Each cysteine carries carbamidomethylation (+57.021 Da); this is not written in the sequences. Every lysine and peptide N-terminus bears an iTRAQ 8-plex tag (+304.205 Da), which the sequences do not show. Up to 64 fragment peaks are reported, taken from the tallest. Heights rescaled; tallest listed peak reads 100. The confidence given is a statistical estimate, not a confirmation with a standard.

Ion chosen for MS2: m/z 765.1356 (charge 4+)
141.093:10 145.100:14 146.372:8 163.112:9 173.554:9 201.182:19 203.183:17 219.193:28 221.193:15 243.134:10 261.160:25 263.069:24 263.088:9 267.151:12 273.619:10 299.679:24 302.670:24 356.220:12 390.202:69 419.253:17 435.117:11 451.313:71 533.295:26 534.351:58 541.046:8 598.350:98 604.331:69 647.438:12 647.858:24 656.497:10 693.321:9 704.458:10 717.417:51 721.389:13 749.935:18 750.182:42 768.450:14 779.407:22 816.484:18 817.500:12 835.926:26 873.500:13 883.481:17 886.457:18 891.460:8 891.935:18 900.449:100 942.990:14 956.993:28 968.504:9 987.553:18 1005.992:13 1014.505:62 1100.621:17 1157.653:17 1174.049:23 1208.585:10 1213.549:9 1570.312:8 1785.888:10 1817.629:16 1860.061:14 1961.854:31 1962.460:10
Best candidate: NNAIVGNIGHFDNEIDM[+15.9949]DGLM[+15.9949]K (near certain)
Chemical formula: C116[13C]14H209N35[15N]2O43S2 | Monoisotopic mass: 3056.5157 Da | Share of listed intensity explained: 63% | Neutral mass: 3056.513 Da | Order taken from the database: D12-N13
Assignments: 243.134 -> internal EI, 263.069 -> internal DM[+15.9949], 299.679 -> y2^2, 356.220 -> y3^2, 419.253 -> b1, 435.117 -> internal DM[+15.9949]DG, 451.313 -> y1, 533.295 -> b2, 534.351 -> y2-CH4SO, 598.350 -> y2, 604.331 -> b3, 647.438 -> y3-CH4SO, 647.858 -> b10^2, 704.458 -> y4-CH4SO, 717.417 -> b4, 721.389 -> b11^2, 768.450 -> y4, 816.484 -> b5, 817.500 -> b5 13C, 835.926 -> b13^2, 873.500 -> b6, 883.481 -> y5, 891.935 -> b14-NH3^2, 900.449 -> b14^2, 956.993 -> b15^2, 987.553 -> b7, 1005.992 -> b16-NH3^2, 1014.505 -> b16^2, 1100.621 -> b8, 1157.653 -> b9, 1174.049 -> b19^2

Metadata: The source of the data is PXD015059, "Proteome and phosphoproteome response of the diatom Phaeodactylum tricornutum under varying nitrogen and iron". organism=Phaeodactylum tricornutum. Sample conditions: material: cells; fraction: fraction 4. Acquired on LTQ Orbitrap Velos.